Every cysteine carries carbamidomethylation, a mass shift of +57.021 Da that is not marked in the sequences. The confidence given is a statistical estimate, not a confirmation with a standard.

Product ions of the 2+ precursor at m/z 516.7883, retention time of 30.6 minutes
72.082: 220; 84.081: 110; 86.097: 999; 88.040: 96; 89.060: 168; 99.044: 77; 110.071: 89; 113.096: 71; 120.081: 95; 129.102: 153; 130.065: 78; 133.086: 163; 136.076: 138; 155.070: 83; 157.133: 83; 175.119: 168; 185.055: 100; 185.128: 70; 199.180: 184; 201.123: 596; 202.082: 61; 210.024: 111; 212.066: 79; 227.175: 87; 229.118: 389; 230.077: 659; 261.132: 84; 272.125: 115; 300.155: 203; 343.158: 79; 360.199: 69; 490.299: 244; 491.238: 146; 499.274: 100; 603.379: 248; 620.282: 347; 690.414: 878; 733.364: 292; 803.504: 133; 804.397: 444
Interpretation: DNISITLTR
Confidence in the match: confident, 99%
Peak assignments:
86.097 imm. L/I
88.040 a1
175.119 y1
201.123 internal-IS
202.082 a2
212.066 b2-H2O
230.077 b2
343.158 b3
490.299 y4
603.379 y5
690.414 y6
803.504 y7

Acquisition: Affinity-purification mass spectrometry was used to map physical interactions between 26 SARS-CoV-2 proteins, used as baits, and human host proteins in cultured human cells, to find druggable host factors. Digest: trypsin. For these measurements the instrument was Q Exactive Plus.